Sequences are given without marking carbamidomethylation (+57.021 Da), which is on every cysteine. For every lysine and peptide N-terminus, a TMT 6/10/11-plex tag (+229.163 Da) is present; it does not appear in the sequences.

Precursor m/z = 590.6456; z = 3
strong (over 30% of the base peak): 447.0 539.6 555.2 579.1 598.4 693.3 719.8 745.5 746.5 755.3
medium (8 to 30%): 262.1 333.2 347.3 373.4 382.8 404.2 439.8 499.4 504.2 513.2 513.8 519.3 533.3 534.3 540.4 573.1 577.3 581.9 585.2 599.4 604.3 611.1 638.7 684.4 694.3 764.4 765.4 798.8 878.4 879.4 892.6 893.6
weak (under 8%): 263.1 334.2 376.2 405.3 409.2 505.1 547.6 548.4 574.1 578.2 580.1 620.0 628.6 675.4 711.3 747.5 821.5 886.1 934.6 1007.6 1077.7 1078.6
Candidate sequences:
#1 LGVVFFNACEAASR - very high, 99%
Formula: C76[13C]4H125N20[15N]O22S | Calculated mass: 1768.9133 Da | Error: +0.9 ppm | Protein match: Microtubule-associated protein 1S (MAP1S, Q66K74) | Taxon: Homo sapiens | Measured neutral mass: 1768.915 Da | Residues whose order the peaks leave open: L1-V3, S13-R14
Fragment matches: {"y2": 262.1, "y3": 333.2, "y6++": 347.3, "y7++": 382.8, "y4": 404.2, "y4 iso1": 405.3, "y8++": 439.8, "b3": 499.4, "y9-H2O++ or b7++": 504.2, "y9++": 513.2, "y5": 533.3, "y5 iso1": 534.3, "b8++": 539.6, "b4": 598.4, "y6": 693.3, "y6 iso1": 694.3, "b11++": 719.8, "b5": 745.5, "b12++": 755.3, "y7": 764.4, "y7 iso1": 765.4, "y8": 878.4, "b6": 892.6, "b8": 1077.7}

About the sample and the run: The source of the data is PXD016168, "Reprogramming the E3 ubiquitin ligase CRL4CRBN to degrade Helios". The sample material stems from Homo sapiens. Recorded for this sample: run type: fraction series; strain: Jurkat; material: cells; health: T-cell acute lymphoblastic leukemia cell line; time: 4 hours; tmt channels: vehicle (DMSO) x3, ALV1 1 µM, ALV2 1 µM; fraction: 9. Protein digestion was performed with trypsin. Peptides were fragmented with CID and the spectra were recorded on Orbitrap Fusion Lumos. Low-resolution MS/MS; allow 0.5 m/z on fragment masses.